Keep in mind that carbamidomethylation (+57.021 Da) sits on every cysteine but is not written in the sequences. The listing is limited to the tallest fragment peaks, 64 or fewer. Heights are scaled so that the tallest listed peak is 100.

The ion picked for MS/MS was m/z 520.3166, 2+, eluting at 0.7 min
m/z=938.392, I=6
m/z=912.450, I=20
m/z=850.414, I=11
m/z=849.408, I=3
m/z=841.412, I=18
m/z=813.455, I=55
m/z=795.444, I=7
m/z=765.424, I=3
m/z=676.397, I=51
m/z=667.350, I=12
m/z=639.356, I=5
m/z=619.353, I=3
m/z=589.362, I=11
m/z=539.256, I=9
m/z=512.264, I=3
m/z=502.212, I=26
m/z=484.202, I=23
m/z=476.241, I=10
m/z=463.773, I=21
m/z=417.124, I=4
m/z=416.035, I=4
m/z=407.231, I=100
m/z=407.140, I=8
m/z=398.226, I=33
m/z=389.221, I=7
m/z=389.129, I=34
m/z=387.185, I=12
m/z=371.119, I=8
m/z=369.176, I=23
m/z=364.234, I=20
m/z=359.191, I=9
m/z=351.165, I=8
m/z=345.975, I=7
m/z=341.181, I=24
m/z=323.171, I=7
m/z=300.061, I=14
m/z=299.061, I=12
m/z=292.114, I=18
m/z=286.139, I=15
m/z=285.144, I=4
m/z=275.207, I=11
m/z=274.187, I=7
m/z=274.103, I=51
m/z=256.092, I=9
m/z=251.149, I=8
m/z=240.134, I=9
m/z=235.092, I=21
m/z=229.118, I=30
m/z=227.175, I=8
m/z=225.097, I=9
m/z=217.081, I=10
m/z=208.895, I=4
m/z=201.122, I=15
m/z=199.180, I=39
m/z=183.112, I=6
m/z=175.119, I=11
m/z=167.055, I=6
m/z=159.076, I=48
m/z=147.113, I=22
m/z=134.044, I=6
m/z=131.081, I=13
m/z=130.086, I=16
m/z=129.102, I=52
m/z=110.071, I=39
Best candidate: IIHSSVQKK [0.99]
Elemental formula: C46H82N14O13; Bonds covered: 6 of 8; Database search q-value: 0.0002; Neutral mass: 1038.619 Da
Fragment assignments: {"110.071": "imm. H", "129.102": "y1-H2O", "130.086": "y1-NH3", "147.113": "y1", "199.180": "a2", "227.175": "b2", "275.207": "y2", "364.234": "b3", "398.226": "y7-H2O^2", "407.231": "y7^2", "463.773": "y8^2", "589.362": "y5", "619.353": "b6-H2O", "676.397": "y6", "765.424": "b7", "795.444": "y7-H2O", "813.455": "y7"}

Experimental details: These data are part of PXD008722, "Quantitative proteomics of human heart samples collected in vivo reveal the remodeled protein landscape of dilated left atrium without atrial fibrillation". Sample species: Homo sapiens. The sample: material: right atrium biopsy; clinical group: mitral valve regurgitation; fraction: 2. The peptides come from proteins digested with trypsin. MS instrument: Q Exactive | fragmentation: HCD.